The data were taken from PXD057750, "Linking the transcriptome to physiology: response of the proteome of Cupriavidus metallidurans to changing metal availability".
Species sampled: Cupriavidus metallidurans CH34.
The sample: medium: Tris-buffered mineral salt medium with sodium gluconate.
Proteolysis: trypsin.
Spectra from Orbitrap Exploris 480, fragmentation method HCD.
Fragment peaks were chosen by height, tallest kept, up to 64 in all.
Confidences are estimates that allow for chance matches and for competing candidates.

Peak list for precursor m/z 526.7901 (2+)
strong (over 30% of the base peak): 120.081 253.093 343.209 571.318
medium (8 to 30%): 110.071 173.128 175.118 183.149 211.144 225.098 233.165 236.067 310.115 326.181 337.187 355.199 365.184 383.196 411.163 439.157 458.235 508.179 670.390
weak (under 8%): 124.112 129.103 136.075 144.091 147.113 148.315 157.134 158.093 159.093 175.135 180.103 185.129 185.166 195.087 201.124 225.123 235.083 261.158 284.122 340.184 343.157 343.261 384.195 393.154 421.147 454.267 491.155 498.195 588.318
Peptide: (pyro)-QASLVLDPAR (confident, 99%)
Theoretical neutral mass: 1051.5662 Da
Precursor mass error: -0.5 ppm
Intensity explained: 38%
Bond coverage: 5 of 9
Neutral mass: 1051.566 Da
Fragment matches: {"343.21": "y3", "571.32": "y5", "355.20": "a4", "175.12": "y1", "670.39": "y6", "383.20": "b4", "458.24": "y4", "365.18": "b4-H2O", "326.18": "y3-NH3", "158.09": "y1-NH3", "284.12": "DPA internal"}